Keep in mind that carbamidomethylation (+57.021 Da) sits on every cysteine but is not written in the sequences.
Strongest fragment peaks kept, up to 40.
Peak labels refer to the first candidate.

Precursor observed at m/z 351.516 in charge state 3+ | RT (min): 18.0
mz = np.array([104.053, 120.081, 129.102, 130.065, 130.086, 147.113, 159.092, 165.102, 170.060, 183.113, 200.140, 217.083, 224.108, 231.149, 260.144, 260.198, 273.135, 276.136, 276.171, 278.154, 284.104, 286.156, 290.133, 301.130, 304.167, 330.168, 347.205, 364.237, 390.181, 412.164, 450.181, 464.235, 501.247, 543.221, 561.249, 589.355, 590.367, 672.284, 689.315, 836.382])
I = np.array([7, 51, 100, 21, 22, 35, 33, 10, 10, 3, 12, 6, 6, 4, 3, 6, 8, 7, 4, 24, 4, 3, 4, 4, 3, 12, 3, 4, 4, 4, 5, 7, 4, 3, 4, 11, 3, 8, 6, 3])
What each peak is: 147.11: y1; 278.15: y2; 464.24: y3; 200.14: b2; 347.21: b3; 129.10: y1-H2O; 130.09: y1-NH3; 260.14: y2-H2O; 224.11: y3-NH3(2+); 561.25: y4-NH3; 689.32: y5-NH3; 836.38: y6-NH3; 183.11: b2-NH3; 165.10: b3-H2O(2+); 286.16: b5-H2O(2+); 273.14: int(NW-CO); 276.14: int(FQ); 276.17: int(KF); 301.13: int(NW); 390.18: int(FQN); 104.05: Imm-M; 120.08: Imm-F; 159.09: Imm-W
Matches:
#1 AKFQNWMK - 0.98
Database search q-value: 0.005
Source protein: Cell growth-regulating nucleolar protein (LYAR, Q9NX58)
Protein's organism: Homo sapiens
Order not shown by the fragments: A1-K2, Q4-N5

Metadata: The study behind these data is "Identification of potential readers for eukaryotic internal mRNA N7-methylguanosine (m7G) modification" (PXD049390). The sample originates from Homo sapiens. The sample: strain: HepG2; material: cell lysate; extract: biotinylated RNA probe streptavidin pull-down; fraction: gel band 05. Peptides were produced with trypsin as the protease. For these measurements the instrument was Orbitrap Fusion Lumos.